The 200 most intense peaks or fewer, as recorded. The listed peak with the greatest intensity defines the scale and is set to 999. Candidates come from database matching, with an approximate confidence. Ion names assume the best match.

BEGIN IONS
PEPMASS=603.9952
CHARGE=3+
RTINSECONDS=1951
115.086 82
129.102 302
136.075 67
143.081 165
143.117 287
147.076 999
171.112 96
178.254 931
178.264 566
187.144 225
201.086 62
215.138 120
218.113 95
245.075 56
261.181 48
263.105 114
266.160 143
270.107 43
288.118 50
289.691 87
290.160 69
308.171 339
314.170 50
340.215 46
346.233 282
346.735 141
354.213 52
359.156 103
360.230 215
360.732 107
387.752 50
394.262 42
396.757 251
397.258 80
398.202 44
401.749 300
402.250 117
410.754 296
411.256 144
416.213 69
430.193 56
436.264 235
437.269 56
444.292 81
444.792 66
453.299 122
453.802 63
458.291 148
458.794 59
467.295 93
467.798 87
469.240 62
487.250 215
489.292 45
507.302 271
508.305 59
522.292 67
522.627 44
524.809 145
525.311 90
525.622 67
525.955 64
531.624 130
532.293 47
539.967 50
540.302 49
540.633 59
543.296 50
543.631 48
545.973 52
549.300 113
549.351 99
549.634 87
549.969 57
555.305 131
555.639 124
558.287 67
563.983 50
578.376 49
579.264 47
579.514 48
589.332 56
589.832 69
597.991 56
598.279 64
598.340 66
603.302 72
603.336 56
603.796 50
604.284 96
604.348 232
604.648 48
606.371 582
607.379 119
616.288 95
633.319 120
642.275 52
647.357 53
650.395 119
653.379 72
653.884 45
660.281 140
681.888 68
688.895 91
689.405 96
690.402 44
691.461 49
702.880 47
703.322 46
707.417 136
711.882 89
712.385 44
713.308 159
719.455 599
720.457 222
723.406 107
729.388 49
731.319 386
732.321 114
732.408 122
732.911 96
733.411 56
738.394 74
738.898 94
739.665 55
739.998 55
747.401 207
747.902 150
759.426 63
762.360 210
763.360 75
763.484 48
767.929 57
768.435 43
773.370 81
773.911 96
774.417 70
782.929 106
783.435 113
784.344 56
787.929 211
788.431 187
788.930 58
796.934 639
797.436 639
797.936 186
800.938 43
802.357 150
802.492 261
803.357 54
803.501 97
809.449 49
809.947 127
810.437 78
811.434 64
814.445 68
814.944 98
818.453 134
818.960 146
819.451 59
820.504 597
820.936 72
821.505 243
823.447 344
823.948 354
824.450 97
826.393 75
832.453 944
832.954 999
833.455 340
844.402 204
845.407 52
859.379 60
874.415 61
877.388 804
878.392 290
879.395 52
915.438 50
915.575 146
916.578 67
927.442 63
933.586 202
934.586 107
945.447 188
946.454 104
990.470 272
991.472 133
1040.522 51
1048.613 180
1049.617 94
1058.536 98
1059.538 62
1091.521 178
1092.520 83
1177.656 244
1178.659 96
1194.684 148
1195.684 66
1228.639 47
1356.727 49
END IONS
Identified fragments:
147.076: y(2) +AG
218.113: y(3) +A
633.319: y(7)
762.360: y(8) +E
877.388: y(9) +D
990.470: y(10) +I
1091.521: y(11) +T
171.112: b(2) +AV
308.171: b(3) +H
436.264: b(4) +K
507.302: b(5) +A
606.371: b(6) +V
719.455: b(7) +L
360.230: b(7)++
820.504: b(8) +T
410.754: b(8)++
933.586: b(9) +I
467.295: b(9)++
1048.613: b(10) +D
524.809: b(10)++
1177.656: b(11) +E
589.332: b(11)++
653.379: b(12)++ +K
681.888: b(13)++ +G
732.408: b(14)++ +T
796.934: b(15)++ +E
832.453: b(16)++ +A
430.193: y(5)-H2O
616.288: y(7)-NH3
859.379: y(9)-H2O
290.160: b(3)-H2O
489.292: b(5)-H2O
802.492: b(8)-H2O
401.749: b(8)-H2O++
915.575: b(9)-H2O
458.291: b(9)-H2O++
723.406: b(14)-H2O++
787.929: b(15)-H2O++
823.447: b(16)-H2O++
143.117: a(2)
578.376: a(6)
691.461: a(7)
597.991: precursor-H2O+++
115.086: internal-AA-CO
143.081: internal-AA
187.144: internal-LT-CO
201.086: internal-EA
215.138: internal-LT
245.075: internal-DE
266.160: internal-HK
270.107: internal-GTE-H2O
288.118: internal-GTE
359.156: internal-GTEA
416.213: internal-EKGT
360.732: b(7)++ 13C
402.250: b(8)-H2O++ 13C
411.256: b(8)++ 13C
437.269: b(4) 13C
458.794: b(9)-H2O++ 13C
467.798: b(9)++ 13C
508.305: b(5) 13C
525.311: b(10)++ 13C
589.832: b(11)++ 13C
607.379: b(6) 13C
653.884: b(12)++ 13C
720.457: b(7) 13C
732.911: b(14)++ 13C
733.411: b(14)++ 13C2
763.360: y(8) 13C
788.431: b(15)-H2O++ 13C
788.930: b(15)-H2O++ 13C2
797.436: b(15)++ 13C
797.936: b(15)++ 13C2
803.501: b(8)-H2O 13C
821.505: b(8) 13C
823.948: b(16)-H2O++ 13C
824.450: b(16)-H2O++ 13C2
832.954: b(16)++ 13C
833.455: b(16)++ 13C2
878.392: y(9) 13C
879.395: y(9) 13C2
916.578: b(9)-H2O 13C
934.586: b(9) 13C
991.472: y(10) 13C
1049.617: b(10) 13C
1092.520: y(11) 13C
1178.659: b(11) 13C
Peptide candidates:
* AVHKAVLTIDEKGTEAAG: secure
Modified residues: none; Formula: C78H132N22O27; Theoretical neutral mass: 1808.9632 Da; Error: +0.3 ppm; Share of listed intensity explained: 60%; Backbone bonds with an ion: 15 of 17; Protein match: Alpha-1-antitrypsin (SERPINA1, P01009); Protein positions: 356-373

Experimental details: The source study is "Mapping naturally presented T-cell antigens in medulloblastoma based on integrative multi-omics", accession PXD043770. organism=Homo sapiens. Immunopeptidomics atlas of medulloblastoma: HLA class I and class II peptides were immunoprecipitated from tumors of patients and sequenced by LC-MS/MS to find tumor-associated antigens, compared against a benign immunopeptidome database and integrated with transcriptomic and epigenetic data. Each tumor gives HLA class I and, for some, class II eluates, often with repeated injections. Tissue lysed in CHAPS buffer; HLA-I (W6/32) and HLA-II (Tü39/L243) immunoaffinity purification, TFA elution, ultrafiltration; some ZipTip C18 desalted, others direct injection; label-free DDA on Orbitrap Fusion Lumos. Sample details: material: brain tumor tissue; clinical group: medulloblastoma; extract: HLA class II immunoprecipitation (Tü39 and L243). No protease digestion was performed before the peptides were measured. Instrument used: Orbitrap Fusion Lumos. Fragmentation used: HCD.